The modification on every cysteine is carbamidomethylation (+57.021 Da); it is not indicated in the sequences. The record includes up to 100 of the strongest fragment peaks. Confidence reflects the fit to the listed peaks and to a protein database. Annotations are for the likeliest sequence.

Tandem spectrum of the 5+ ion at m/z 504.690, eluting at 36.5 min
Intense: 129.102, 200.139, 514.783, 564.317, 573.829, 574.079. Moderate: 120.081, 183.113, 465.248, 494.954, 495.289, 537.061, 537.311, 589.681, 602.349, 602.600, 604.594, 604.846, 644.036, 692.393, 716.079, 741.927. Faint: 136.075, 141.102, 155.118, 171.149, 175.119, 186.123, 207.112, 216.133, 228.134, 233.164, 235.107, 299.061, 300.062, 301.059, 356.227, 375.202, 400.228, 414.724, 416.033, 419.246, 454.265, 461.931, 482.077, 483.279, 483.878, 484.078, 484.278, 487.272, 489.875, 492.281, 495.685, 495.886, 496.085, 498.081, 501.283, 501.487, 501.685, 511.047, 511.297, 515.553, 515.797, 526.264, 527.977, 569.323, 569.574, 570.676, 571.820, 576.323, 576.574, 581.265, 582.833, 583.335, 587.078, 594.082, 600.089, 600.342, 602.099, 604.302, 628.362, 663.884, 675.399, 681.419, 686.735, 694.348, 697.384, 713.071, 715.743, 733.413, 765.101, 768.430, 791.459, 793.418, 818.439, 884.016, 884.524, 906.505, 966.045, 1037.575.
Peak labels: 175.119 = y1 +R; 400.228 = y4 +PGA; 414.724 = y8^2; 465.248 = y9^2 +T; 514.783 = y10^2 +V; 564.317 = y11^2 +V; 628.362 = y12^2 +K; 419.246 = y12^3; 663.884 = y13^2 +A; 692.393 = y14^2 +G; 461.931 = y14^3; 741.927 = y15^2 +V; 494.954 = y15^3; 791.459 = y16^2 +V; 527.977 = y16^3; 570.676 = y17^3 +K; 884.016 = y18^2 +G; 589.681 = y18^3; 644.036 = y19^3 +Y; 686.735 = y20^3 +K; 715.743 = y21^3 +S; 228.134 = b2 +NL; 375.202 = b3 +F; 1037.575 = b9; 733.413 = y15-17^2; 200.139 = a2; 501.283 = prec-17^5; 356.227 = int VGAK; 526.264 = int FSKY; 120.081 = imm(F); 136.075 = imm(Y); 495.289 = y15^3 isotope; 501.487 = prec-17^5 isotope; 501.685 = prec-17^5 2nd isotope; 716.079 = y21^3 isotope; 884.524 = y18^2 isotope
Sequence: NLFSKYGKVVGAKVVTNARSPGAR (99%)
PTMs: none | Share of listed intensity explained: 43% | Neutral mass: 2518.414 Da

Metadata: organism=Homo sapiens. Peptides were generated by digestion with trypsin. The technique used to fragment the peptides was HCD.